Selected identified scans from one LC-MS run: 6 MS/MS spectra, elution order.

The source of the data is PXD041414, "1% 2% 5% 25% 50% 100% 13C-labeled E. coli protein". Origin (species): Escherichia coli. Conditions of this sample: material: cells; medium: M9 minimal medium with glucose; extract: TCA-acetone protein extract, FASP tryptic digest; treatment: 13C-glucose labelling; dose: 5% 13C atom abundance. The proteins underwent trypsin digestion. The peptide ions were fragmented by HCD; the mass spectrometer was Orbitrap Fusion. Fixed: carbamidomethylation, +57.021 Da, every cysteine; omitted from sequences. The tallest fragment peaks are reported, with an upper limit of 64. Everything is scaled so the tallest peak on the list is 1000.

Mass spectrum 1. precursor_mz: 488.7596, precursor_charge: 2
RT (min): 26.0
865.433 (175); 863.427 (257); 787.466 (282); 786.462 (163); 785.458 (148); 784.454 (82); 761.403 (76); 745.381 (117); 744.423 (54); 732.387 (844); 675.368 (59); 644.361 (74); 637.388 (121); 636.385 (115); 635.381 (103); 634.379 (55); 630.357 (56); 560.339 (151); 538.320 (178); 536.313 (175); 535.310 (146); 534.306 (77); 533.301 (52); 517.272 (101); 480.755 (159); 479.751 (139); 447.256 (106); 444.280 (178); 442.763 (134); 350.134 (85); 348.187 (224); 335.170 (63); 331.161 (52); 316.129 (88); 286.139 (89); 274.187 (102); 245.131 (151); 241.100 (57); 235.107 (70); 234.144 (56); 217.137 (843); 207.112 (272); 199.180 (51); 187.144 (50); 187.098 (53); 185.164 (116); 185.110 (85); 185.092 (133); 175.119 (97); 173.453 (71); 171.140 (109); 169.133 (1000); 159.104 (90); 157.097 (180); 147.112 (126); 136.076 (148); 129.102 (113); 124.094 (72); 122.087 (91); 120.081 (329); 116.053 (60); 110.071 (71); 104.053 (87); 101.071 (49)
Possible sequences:
  LMGDLVNSK: very strong
Protein: Divalent metal cation transporter MntH (mntH, P0A771)
Observed mass: 975.505 Da
Stretches of unproven order: none
Peak annotations: 104.053 is imm. M | 129.102 is y1-H2O+ | 147.112 is y1+ | 217.137 is a2+ | 234.144 is y2+ | 245.131 is b2+ | 286.139 is internal GDL | 331.161 is y3-NH3+ | 348.187 is y3+ | 447.256 is y4+ | 479.751 is prec-H2O++ | 560.339 is y5+ | 675.368 is y6+ | 732.387 is y7+ | 863.427 is y8+

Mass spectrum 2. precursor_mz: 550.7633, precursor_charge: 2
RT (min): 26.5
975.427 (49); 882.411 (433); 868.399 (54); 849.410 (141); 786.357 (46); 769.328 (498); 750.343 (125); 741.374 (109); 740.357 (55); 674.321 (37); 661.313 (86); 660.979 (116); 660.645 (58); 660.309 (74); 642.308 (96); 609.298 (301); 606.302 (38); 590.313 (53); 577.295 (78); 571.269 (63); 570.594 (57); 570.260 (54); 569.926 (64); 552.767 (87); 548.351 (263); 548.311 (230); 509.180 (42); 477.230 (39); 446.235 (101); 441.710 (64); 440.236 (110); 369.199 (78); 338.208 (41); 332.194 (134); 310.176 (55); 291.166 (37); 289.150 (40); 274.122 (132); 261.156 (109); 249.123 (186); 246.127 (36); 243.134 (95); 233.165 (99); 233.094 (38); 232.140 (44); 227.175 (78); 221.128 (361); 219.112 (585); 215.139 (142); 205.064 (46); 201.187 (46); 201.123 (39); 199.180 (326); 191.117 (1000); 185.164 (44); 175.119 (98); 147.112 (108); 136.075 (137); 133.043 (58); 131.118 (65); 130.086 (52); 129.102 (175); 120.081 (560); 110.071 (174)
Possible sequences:
  AFLCYNANK: very strong
Protein: Ribonucleoside-diphosphate reductase 2 subunit beta (nrdF, P37146)
Observed mass: 1099.512 Da
Stretches of unproven order: A1-F2
Peak annotations: 120.081 is imm. F | 129.102 is y1-H2O+ | 130.086 is y1-NH3+ | 133.043 is imm. C(cam) | 136.075 is imm. Y | 147.112 is y1+ | 191.117 is a2+ | 219.112 is b2+ | 246.127 is internal LC-CO | 261.156 is y2+ | 274.122 is internal LC | 332.194 is b3+ | 441.710 is y7++ | 446.235 is y4+ | 509.180 is internal CYNA | 609.298 is y5+ | 769.328 is b6+ | 882.411 is y7+

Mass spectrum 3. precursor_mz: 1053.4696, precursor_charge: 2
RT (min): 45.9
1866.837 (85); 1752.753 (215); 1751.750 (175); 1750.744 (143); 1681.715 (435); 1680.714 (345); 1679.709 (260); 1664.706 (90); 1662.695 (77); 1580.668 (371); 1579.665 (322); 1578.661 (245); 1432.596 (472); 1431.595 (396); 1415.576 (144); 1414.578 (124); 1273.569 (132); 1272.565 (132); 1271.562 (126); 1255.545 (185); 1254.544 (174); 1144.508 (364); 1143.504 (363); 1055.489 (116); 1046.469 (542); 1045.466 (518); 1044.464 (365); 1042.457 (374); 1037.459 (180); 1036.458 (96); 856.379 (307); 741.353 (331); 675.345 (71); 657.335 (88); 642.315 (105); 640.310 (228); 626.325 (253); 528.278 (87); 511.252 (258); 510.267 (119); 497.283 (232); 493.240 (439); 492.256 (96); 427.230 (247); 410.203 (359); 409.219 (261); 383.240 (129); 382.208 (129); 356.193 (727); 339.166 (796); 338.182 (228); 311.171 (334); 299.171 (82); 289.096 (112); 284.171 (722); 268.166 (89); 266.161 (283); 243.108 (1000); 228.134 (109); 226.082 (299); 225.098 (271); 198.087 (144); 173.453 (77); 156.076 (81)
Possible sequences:
  QNLATFCQTWDDENVHK: very strong
Observed mass: 2104.925 Da
Stretches of unproven order: Q1-N2, H16-K17
Peak annotations: 225.098 is b2-H2O+ | 226.082 is b2-NH3+ | 228.134 is internal NL | 243.108 is b2+ | 266.161 is y2-H2O+ | 284.171 is y2+ | 289.096 is internal CQ | 299.171 is internal NLA | 338.182 is b3-H2O+ | 339.166 is b3-NH3+ | 356.193 is b3+ | 383.240 is y3+ | 409.219 is b4-H2O+ | 410.203 is b4-NH3+ | 427.230 is b4+ | 497.283 is y4+ | 510.267 is b5-H2O+ | 511.252 is b5-NH3+ | 528.278 is b5+ | 626.325 is y5+ | 657.335 is b6-H2O+ | 675.345 is b6+ | 741.353 is y6+ | 856.379 is y7+ | 1042.457 is y8+ | 1044.464 is prec-H2O++ | 1046.469 is b9-H2O+ | 1143.504 is y9+ | 1144.508 is y9+ isotope | 1254.544 is y10-NH3+ | 1255.545 is y10-NH3+ isotope | 1271.562 is y10+ | 1272.565 is y10+ isotope | 1273.569 is y10+ 2nd isotope | 1414.578 is y11-NH3+ | 1415.576 is y11-NH3+ isotope | 1431.595 is y11+ | 1432.596 is y11+ isotope | 1578.661 is y12+ | 1579.665 is y12+ isotope | 1580.668 is y12+ 2nd isotope | 1662.695 is y13-NH3+ | 1679.709 is y13+ | 1680.714 is y13+ isotope | 1681.715 is y13+ 2nd isotope | 1750.744 is y14+ | 1751.750 is y14+ isotope | 1752.753 is y14+ 2nd isotope

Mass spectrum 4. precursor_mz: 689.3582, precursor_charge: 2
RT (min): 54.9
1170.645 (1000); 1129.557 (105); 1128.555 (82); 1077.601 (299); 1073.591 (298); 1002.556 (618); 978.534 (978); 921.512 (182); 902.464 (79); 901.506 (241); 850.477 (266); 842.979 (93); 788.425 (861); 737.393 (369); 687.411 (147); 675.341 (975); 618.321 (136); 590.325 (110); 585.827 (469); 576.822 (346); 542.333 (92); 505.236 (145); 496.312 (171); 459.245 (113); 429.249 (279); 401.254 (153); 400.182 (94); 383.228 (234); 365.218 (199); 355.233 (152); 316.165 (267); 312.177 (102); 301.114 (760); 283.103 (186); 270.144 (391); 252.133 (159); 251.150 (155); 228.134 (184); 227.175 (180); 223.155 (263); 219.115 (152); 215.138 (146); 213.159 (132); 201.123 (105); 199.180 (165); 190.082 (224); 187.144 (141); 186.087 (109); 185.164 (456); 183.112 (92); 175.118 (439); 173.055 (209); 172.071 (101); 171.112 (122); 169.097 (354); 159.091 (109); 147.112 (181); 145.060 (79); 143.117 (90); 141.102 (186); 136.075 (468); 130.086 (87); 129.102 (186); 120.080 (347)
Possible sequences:
  DGQVGAIFNTVTR: very strong
Protein: Periplasmic beta-glucosidase (bglX, P33363)
Observed mass: 1376.702 Da
Stretches of unproven order: D1-G2, N9-T12
Peak annotations: 120.080 is imm. F | 145.060 is a2+ | 173.055 is b2+ | 175.118 is y1+ | 228.134 is internal VGA | 283.103 is b3-H2O+ | 301.114 is b3+ | 400.182 is b4+ | 590.325 is y5+ | 737.393 is y6+ | 850.477 is y7+ | 921.512 is y8+ | 978.534 is y9+ | 1077.601 is y10+

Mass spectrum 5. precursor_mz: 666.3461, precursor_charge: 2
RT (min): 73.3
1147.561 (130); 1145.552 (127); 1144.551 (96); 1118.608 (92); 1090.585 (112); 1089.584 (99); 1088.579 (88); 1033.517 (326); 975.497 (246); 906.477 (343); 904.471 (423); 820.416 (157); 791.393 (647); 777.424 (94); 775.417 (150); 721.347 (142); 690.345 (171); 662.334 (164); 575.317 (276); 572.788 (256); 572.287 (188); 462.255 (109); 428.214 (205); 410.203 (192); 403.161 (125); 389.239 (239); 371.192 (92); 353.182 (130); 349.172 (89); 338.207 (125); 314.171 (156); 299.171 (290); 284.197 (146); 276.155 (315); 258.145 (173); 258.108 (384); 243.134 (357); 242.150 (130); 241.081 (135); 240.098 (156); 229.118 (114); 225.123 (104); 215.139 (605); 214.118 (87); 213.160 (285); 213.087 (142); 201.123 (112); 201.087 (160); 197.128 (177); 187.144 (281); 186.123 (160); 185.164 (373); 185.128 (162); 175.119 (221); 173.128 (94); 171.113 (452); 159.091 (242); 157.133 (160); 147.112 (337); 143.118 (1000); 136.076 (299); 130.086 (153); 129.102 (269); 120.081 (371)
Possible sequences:
  GLQEITDWIEK: very strong
Protein: Esterase FrsA (frsA, Q8X7N7)
Observed mass: 1330.678 Da
Stretches of unproven order: G1-L2
Peak annotations: 129.102 is y1-H2O+ | 130.086 is y1-NH3+ | 143.118 is a2+ | 147.112 is y1+ | 159.091 is imm. W | 171.113 is b2+ | 187.144 is internal IT-CO | 197.128 is internal IT-H2O | 215.139 is internal IT | 240.098 is internal QE-H2O | 242.150 is internal LQ | 258.108 is internal QE | 258.145 is y2-H2O+ | 276.155 is y2+ | 299.171 is b3+ | 353.182 is internal LQE-H2O | 371.192 is internal LQE | 389.239 is y3+ | 403.161 is internal TDW | 410.203 is b4-H2O+ | 428.214 is b4+ | 572.287 is y9-H2O++ | 572.788 is y9-H2O++ isotope | 575.317 is y4+ | 690.345 is y5+ | 791.393 is y6+ | 904.471 is y7+ | 1033.517 is y8+ | 1144.551 is y9-NH3+ | 1145.552 is y9-NH3+ isotope
Apparently also in the isolation window: ELLAEIAELSDK/2 at m/z 665.86, with 243.134 is b2+ | 349.172 is y3+ | 462.255 is y4+ | 662.334 is y6+ | 775.417 is y7+ | 975.497 is y9+ | 1088.579 is y10+

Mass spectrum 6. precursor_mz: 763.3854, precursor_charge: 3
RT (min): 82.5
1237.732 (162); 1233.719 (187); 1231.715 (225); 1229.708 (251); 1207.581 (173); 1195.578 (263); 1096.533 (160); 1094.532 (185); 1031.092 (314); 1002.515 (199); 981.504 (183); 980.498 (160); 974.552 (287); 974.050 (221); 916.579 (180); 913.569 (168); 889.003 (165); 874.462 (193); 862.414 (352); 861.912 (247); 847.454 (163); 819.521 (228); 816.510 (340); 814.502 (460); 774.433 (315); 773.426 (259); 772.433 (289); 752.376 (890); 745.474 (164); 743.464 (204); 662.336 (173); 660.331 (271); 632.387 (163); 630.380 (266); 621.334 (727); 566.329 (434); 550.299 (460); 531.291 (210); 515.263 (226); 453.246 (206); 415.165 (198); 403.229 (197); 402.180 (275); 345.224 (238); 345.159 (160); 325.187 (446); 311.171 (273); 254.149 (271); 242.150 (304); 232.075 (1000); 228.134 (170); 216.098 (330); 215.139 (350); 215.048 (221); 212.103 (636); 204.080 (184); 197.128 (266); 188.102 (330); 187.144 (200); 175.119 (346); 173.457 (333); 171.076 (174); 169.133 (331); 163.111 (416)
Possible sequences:
  GALPNIPGMELTDNLMAFVER: very strong
Protein: Mannitol-1-phosphate 5-dehydrogenase (mtlD, Q8XDG9)
Observed mass: 2287.134 Da
Stretches of unproven order: G1-L3, P4-N5, P7-L11, D13-L15, V19-E20
Peak annotations: 175.119 is y1+ | 242.150 is b3+ | 311.171 is y5++ | 325.187 is internal LPN | 403.229 is y3+ | 415.165 is internal PGME | 453.246 is b5+ | 550.299 is y4+ | 566.329 is b6+ | 621.334 is y5+ | 752.376 is y6+ | 847.454 is y7-H2O+ | 861.912 is y15++ | 862.414 is y15++ isotope | 1094.532 is y9+ | 1195.578 is y10+